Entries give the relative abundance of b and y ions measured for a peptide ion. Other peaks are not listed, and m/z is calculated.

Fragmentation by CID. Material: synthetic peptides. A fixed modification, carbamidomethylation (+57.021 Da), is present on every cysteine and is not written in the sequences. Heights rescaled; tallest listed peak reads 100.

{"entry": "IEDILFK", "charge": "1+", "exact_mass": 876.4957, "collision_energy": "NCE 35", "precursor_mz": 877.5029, "peak_list": [[294.181, 40, "y2"], [358.161, 82, "b3"], [407.265, 71, "y3"], [471.245, 94, "b4"], [520.349, 90, "y4"], [584.329, 52, "b5"], [635.376, 100, "y5"], [731.397, 35, "b6"], [764.419, 10, "y6"]]}

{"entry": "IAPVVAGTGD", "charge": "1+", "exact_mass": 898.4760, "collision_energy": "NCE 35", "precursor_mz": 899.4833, "peak_list": [[381.250, 3, "b4"], [420.173, 4, "y5"], [480.318, 19, "b5"], [519.241, 16, "y6"], [551.355, 29, "b6"], [608.377, 13, "b7"], [709.424, 34, "b8"], [715.362, 100, "y8"], [766.446, 22, "b9"], [786.399, 3, "y9"]]}

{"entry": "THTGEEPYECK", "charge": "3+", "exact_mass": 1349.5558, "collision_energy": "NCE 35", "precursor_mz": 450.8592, "peak_list": [[239.114, 2, "b2"], [263.616, 1, "b5(2+)"], [307.143, 3, "y2"], [328.138, 23, "b6(2+)"], [340.162, 1, "b3"], [348.655, 100, "y5(2+)"], [376.664, 7, "b7(2+)"], [413.176, 2, "y6(2+)"], [436.186, 10, "y3"], [458.196, 2, "b8(2+)"], [522.717, 1, "b9(2+)"], [526.226, 10, "b5"], [599.249, 8, "y4"], [655.268, 40, "b6"], [696.302, 22, "y5"]]}

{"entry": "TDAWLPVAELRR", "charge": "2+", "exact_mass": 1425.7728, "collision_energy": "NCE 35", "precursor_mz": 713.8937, "peak_list": [[288.119, 2, "b3"], [420.756, 6, "y7(2+)"], [444.304, 3, "y3"], [474.198, 3, "b4"], [477.298, 2, "y8(2+)"], [570.338, 2, "y9(2+)"], [587.282, 2, "b5"], [605.856, 100, "y10(2+)"], [684.335, 2, "b6"], [840.505, 10, "y7"], [953.589, 2, "y8"], [1252.668, 4, "b11"]]}

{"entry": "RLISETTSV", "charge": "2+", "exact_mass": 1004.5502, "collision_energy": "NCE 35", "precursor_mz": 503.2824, "peak_list": [[205.118, 46, "y2"], [270.192, 4, "b2"], [306.166, 13, "y3"], [383.277, 37, "b3"], [401.227, 7, "b7(2+)"], [407.214, 17, "y4"], [444.743, 33, "b8(2+)"], [470.309, 7, "b4"], [536.256, 4, "y5"], [599.351, 28, "b5"], [623.288, 17, "y6"], [700.399, 35, "b6"], [801.446, 100, "b7"], [888.479, 50, "b8"]]}